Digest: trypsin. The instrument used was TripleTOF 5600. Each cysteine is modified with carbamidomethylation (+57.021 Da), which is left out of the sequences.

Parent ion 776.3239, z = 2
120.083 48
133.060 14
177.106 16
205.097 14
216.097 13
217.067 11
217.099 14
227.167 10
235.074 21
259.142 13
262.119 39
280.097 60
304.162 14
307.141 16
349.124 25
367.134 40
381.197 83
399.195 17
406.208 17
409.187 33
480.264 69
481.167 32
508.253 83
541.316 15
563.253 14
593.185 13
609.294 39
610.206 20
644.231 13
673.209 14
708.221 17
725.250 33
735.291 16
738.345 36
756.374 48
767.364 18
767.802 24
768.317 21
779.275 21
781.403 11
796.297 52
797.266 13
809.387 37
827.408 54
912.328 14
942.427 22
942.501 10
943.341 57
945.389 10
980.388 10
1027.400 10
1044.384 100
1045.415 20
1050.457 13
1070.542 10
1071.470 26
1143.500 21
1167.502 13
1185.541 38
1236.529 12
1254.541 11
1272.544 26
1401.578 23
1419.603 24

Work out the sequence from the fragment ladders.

The precursor has m/z 776.3239 and charge 2+, which gives a neutral mass of 1550.633 Da.

y-ion series, C-terminus onward, starting at 19.018 (water plus a proton):
y1 133.060: +114.042 = N
y2 280.097: +147.037 = M(+15.99)
y3 367.134: +87.037 = S
y4 481.167: +114.033 = N
y5 610.206: +129.039 = E
y6 725.250: +115.044 = D
y8 943.341: +218.091 = a mass that would fit A + F, or A + M(+15.99), or M + S
y9 1044.384: +101.043 = T
MH+ minus the last y ion: 507.26 = unidentified residues

b ions in order from the N-terminus, measured from a proton (1.007):
b2 205.097: +204.090 = a mass that would fit F + G
b3 262.119: +57.022 = G
b4 409.187: +147.068 = F
b5 508.253: +99.066 = V
b6 609.294: +101.041 = T
b7 756.374: +147.080 = F
b8 827.408: +71.034 = A
b9 942.427: +115.019 = D
b10 1071.470: +129.043 = E
b12 1272.544: +201.074 = a mass that would fit N + S
MH+ less water exceeds the last b ion by 261.09, corresponding to a mass that would fit C(+57.02) + T, or M(+15.99) + N

These steps get as far as (204.090 Da)GFVTFADENSM(ox)N, leaving the gaps open.

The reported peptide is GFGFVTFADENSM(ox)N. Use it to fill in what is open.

204.090: GF, 204.090 by calculation
Its calculated mass is 1550.635 Da, and the precursor gives 1550.633.

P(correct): 99%
Peak assignments: 120.083 -> F immonium | 133.060 -> y1 | 205.097 -> b2 | 216.097 -> y2-CH4SO | 235.074 -> int SM(ox) | 262.119 -> b3 | 280.097 -> y2 | 349.124 -> y3-H2O | 367.134 -> y3 | 409.187 -> b4 | 481.167 -> y4 | 508.253 -> b5 | 593.185 -> y5-NH3 | 609.294 -> b6 | 610.206 -> y5 | 708.221 -> y6-NH3 | 725.250 -> y6 | 756.374 -> b7 | 767.802 -> precursor-NH3²⁺ | 809.387 -> b8-H2O | 827.408 -> b8 | 942.427 -> b9 | 943.341 -> y8 | 980.388 -> y9-CH4SO | 1044.384 -> y9 | 1071.470 -> b10 | 1167.502 -> b11-H2O | 1185.541 -> b11 | 1254.541 -> b12-H2O | 1272.544 -> b12 | 1401.578 -> b13-H2O | 1419.603 -> b13